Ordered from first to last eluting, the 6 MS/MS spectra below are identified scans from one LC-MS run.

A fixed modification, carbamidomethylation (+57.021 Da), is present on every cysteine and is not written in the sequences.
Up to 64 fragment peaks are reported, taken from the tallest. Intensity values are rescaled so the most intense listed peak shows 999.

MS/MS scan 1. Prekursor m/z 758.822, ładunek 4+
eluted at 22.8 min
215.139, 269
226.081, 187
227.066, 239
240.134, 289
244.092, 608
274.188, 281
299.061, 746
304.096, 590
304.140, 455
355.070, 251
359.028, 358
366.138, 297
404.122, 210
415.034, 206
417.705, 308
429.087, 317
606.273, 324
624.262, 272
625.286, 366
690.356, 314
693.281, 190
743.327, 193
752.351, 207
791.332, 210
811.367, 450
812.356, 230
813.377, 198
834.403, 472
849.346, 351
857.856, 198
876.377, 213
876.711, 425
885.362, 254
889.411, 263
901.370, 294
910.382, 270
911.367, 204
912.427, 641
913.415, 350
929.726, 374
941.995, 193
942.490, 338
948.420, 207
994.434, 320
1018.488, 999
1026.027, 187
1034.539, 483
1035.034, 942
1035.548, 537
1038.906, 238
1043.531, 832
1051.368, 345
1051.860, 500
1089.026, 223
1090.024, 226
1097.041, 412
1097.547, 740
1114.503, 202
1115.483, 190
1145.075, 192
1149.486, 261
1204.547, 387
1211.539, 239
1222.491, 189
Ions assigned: 226.08 b2-H2O, 227.07 b2-NH3, 244.09 b2, 404.12 b3, 417.71 y7(2+), 624.26 y5, 834.40 y7, 876.38 y22(3+), 876.71 y22(3+) 13C, 929.73 y23(3+), 1018.49 y9, 1204.55 y11
Ranked matches: {"DQCGCIHENEYYEKGEPSPLECSTK isolated at M+2": "85%"}
Share of listed intensity explained: 21%; Bonds covered: 6 of 24

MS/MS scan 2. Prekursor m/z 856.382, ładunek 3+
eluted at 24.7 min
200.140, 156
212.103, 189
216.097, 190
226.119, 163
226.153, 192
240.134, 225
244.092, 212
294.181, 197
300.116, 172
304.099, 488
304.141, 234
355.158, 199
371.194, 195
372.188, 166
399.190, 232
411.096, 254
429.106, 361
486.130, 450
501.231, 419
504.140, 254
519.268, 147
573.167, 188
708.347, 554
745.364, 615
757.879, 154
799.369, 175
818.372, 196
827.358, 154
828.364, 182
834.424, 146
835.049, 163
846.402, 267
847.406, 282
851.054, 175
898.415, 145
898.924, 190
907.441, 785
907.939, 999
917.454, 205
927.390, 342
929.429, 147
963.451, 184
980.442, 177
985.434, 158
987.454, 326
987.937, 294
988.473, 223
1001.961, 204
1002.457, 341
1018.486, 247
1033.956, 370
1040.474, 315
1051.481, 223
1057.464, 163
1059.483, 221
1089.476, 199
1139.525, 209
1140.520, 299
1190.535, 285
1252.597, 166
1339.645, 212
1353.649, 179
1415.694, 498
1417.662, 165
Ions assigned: 216.10 a2, 244.09 b2, 294.18 y2, 355.16 b3-NH3, 372.19 b3, 501.23 b4, 818.37 y21(3+), 835.05 p-CH4SO(3+), 927.39 y7, 985.43 y17(2+), 1001.96 y18-CH4SO(2+), 1002.46 y18-CH4SO(2+) 13C, 1033.96 y18(2+), 1040.47 y8, 1089.48 y19-H2O(2+), 1139.53 y9, 1339.65 y11
Ranked matches: {"NEKEPDM(ox)SGSHSLVICSEEQFK": "90%"}
Share of listed intensity explained: 24%; Bonds covered: 10 of 21

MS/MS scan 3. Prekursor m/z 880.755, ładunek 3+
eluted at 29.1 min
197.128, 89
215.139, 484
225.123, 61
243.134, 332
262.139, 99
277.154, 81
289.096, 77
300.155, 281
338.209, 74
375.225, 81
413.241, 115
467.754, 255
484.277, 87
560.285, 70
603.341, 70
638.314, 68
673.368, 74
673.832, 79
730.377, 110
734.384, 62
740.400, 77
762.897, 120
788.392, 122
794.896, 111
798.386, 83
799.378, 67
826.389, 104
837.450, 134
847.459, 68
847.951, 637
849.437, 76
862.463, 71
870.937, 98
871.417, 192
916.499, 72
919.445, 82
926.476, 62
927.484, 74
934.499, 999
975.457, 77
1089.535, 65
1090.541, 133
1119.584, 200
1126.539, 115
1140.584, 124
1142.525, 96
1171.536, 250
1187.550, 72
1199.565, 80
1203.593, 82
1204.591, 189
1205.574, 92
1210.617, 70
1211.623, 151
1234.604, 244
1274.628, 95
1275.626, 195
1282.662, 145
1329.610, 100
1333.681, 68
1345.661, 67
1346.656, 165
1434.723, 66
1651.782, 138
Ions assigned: 215.14 a2, 225.12 b2-H2O, 243.13 b2, 262.14 y2, 289.10 CQ internal, 338.21 b3-H2O, 375.23 y3, 413.24 b4, 467.75 y8(2+), 560.29 PPHDI internal, 603.34 y5, 673.37 PPHDII internal, 740.40 y6, 826.39 y15(2+), 837.45 y7, 916.50 y8-H2O, 919.45 y17(2+), 934.50 y8, 1119.58 y10, 1142.53 y21(2+), 1234.60 y11, 1333.68 y12, 1434.72 y13, 1651.78 y15
Ranked matches: {"EILGTCQSVGCTVDGQPPHDIIDK isolated at M+1": "99%"}
Share of listed intensity explained: 45%; Bonds covered: 15 of 23

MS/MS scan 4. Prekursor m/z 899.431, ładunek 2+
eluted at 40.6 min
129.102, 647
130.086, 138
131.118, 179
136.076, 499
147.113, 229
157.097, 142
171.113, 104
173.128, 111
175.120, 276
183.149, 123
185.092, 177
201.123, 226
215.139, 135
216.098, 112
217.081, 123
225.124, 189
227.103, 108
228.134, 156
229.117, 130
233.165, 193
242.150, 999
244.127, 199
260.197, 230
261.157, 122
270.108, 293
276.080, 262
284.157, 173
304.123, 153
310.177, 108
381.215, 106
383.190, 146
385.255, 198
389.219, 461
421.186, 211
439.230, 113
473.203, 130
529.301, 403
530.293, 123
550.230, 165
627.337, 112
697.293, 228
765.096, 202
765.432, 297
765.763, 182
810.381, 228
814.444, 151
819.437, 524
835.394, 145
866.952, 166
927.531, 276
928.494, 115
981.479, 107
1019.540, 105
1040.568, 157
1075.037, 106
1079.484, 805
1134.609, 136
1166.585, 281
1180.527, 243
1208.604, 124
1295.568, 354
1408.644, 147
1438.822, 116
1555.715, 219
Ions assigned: 129.10 y1-H2O, 130.09 y1-NH3, 147.11 y1, 225.12 b2-NH3, 242.15 b2, 270.11 PGD internal, 383.19 PGDI internal, 389.22 b3, 421.19 y4, 550.23 y5, 697.29 y6, 810.38 y7, 1079.48 y10, 1180.53 y11, 1295.57 y12, 1408.64 y13, 1555.72 y14
Ranked matches: {"IQFIDTPGDIFEGGCK isolated at M+1": "99%"}
Share of listed intensity explained: 40%; Bonds covered: 10 of 15

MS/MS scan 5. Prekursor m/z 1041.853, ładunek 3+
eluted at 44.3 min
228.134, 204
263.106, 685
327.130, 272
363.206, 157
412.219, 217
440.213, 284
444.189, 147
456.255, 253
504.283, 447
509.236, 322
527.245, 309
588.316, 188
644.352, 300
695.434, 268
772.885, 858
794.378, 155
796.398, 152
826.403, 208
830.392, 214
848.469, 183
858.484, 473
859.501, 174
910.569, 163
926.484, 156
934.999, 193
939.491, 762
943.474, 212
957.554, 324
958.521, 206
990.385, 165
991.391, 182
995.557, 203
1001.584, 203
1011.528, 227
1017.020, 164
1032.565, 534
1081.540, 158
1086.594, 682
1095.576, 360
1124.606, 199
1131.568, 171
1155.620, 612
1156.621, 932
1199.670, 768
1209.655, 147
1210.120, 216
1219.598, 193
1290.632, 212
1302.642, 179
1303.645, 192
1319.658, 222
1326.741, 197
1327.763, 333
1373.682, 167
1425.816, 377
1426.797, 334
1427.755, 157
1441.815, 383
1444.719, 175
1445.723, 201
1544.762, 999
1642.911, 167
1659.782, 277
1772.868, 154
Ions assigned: 228.13 b3, 588.32 y5, 772.89 y13(2+), 830.39 y14(2+), 848.47 y7, 943.47 y16(2+), 1011.53 y8, 1017.02 y17(2+), 1081.54 y18(2+), 1131.57 y9-NH3, 1210.12 y21(2+), 1219.60 b12-H2O, 1302.64 y23(2+), 1319.66 y11, 1373.68 b25-NH3(2+), 1445.72 b14-H2O, 1544.76 y13, 1659.78 y14, 1772.87 y15
Ranked matches: {"AVGYQNAGTVEFLLDPQGNHYFIEVNAR isolated at M+1": "90%"}
Share of listed intensity explained: 27%; Bonds covered: 13 of 27

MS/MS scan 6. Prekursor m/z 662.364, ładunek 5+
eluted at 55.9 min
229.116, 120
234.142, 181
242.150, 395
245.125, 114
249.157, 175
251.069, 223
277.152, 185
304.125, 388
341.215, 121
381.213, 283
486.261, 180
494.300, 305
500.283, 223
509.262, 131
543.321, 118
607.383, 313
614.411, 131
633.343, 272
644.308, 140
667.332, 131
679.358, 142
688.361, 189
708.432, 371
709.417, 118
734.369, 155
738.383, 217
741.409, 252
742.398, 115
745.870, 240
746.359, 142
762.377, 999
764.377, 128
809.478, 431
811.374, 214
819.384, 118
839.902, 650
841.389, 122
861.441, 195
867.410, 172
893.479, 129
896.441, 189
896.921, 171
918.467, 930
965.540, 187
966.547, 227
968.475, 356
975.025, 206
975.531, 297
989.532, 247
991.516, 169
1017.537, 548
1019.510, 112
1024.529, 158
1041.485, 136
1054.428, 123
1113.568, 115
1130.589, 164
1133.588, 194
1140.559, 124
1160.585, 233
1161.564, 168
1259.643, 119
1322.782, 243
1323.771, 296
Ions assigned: 234.14 y2, 381.21 y3, 486.26 b4, 494.30 y4, 509.26 b9(2+), 607.38 y5, 633.34 b5, 708.43 y6, 762.38 b6, 809.48 y7, 861.44 b7, 893.48 y16(2+), 918.47 b8, 975.03 y17(2+), 975.53 y17(2+) 13C, 1017.54 b9, 1322.78 y12
Ranked matches: {"LRTDFEVGVLQVYDGYKPFLGVTTLLFSK isolated at M+2": "95%", "LRTDFEVGVLQ(deam)VYDGYKPFLGVTTLLFSK isolated at M+1": "5%"}
Deamidation and a 13C precursor both add about 1 Da.
Share of listed intensity explained: 40%; Bonds covered: 15 of 28

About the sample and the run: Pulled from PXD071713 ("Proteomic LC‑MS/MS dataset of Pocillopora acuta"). Sample source (organism): Pocillopora acuta. Sample conditions: material: whole larvae (pool of 10); time: stage 4 settler. Digestion protease: trypsin. Fragment spectra were generated by HCD and measured on Q Exactive HF.